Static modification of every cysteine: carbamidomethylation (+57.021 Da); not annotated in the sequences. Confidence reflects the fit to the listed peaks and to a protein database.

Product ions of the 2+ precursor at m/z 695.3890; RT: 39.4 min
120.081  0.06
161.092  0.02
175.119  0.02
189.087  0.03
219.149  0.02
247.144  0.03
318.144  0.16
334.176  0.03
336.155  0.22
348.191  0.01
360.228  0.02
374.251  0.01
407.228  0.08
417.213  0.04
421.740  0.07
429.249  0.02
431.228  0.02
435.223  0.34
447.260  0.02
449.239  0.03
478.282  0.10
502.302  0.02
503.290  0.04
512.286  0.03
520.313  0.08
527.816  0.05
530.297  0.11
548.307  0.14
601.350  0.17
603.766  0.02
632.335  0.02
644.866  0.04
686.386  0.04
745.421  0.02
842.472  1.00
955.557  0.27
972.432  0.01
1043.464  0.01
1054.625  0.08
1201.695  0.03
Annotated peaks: 175.119: y1, 374.251: y3, 503.290: y4, 632.335: y5, 745.421: y6, 842.472: y7, 421.740: y7²⁺, 955.557: y8, 478.282: y8²⁺, 1054.625: y9, 527.816: y9²⁺, 1201.695: y10, 601.350: y10²⁺, 644.866: y11²⁺, 189.087: b2, 336.155: b3, 435.223: b4, 548.307: b5, 318.144: b3-H2O, 417.213: b4-H2O, 530.297: b5-H2O, 161.092: a2, 407.228: a4, 520.313: a5, 686.386: p-H2O²⁺, 219.149: FV-CO internal, 247.144: FV internal, 334.176: SFV internal, 360.228: FVL internal, 447.260: SFVL internal, 120.081: Imm-F
Ranked matches:
1) TSFVLPLEEAKR (almost certain, 99%)
Mods: none
Elemental formula: C63H104N16O19
Calculated monoisotopic mass: 1388.7664 Da
Precursor error: -2.1 ppm
Share of listed intensity explained: 96%
Cleavages seen: 10 of 11
Observed mass: 1388.763 Da
Order not shown by the fragments: A10-K11

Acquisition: Sample conditions: run type: standard. Fragmentation by HCD. Origin: chemical peptide synthesis.